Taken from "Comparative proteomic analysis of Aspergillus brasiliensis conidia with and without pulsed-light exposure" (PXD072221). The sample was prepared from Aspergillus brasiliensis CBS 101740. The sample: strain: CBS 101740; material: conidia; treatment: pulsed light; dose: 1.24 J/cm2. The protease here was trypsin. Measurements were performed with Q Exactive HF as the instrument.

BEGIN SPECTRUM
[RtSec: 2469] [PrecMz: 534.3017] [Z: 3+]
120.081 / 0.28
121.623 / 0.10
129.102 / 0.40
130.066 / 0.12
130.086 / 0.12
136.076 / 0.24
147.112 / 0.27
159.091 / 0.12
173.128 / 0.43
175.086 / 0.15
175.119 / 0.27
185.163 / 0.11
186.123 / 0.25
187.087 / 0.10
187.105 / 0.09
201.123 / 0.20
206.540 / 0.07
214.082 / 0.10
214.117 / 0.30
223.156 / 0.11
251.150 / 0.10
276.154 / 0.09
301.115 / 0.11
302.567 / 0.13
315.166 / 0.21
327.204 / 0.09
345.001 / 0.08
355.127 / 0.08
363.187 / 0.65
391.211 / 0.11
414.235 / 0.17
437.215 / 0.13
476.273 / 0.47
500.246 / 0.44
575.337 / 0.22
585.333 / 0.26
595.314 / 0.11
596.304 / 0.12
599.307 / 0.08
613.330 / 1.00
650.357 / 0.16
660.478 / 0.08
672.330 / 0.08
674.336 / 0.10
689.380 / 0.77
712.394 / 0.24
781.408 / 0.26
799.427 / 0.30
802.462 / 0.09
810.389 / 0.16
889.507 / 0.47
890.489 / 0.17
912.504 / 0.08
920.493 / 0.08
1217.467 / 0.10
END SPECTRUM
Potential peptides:
1. KANGEIVSINVISEK: confident
Modified residues: none; Matched intensity: 73%; Cleavages seen: 10 of 14; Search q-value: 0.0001; Protein match: 60S ribosomal protein L20 (ASPBRDRAFT_40340, A0A1L9UTL2); Observed mass: 1599.883 Da; Order not fixed by the main ion series: K1-E5
Identified fragments: y1-H2O (129.102); y2-NH3(2+) (130.066); y1-NH3 (130.086); y1 (147.112); int. SI-CO (173.128); int. NV-CO (186.123); int. VS (187.105); int. SI (201.123); int. NV (214.117); y2 (276.154); int. NGE (301.115); int. SIN (315.166); int. INV (327.204); y3 (363.187); b8-H2O(2+) (391.211); int. VSIN (414.235); y4 (476.273); b5 (500.246); y5 (575.337); a6 (585.333); b6-H2O (595.314); b6-NH3 (596.304); b6 (613.330); y6 (689.380); b7 (712.394); b8-H2O (781.408); b8 (799.427); y7 (802.462); y8 (889.507); b9 (912.504)